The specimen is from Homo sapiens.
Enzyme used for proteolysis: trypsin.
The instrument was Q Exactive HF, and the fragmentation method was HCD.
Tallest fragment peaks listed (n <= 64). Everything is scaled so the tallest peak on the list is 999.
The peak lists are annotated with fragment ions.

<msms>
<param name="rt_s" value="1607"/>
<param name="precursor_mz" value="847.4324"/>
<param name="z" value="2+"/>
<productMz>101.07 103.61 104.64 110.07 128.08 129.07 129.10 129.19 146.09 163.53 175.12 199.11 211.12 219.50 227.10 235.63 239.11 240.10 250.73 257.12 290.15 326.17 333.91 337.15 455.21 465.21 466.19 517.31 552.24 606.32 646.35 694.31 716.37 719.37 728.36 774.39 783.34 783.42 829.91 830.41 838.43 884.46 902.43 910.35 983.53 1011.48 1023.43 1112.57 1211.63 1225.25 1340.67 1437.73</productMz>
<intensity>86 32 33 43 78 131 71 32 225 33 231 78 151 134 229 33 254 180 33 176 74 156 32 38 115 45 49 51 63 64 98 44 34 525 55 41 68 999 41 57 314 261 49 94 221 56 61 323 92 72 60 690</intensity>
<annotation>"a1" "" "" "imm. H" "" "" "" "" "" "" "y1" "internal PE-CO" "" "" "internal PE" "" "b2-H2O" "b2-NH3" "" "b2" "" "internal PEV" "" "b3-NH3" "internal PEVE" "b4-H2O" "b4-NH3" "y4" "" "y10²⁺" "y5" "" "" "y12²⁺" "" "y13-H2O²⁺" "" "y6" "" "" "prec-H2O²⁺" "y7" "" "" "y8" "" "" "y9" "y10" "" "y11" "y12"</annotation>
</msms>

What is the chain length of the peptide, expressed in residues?
The peptide is 14 residues long.

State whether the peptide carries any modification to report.
No, none.

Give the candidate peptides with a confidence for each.
QQPEVEVTHETLQR (0.99)

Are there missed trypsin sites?
It has none.

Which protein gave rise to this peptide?
Periplakin (PPL, O60437), residues 869 to 882.

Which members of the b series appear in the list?
b2.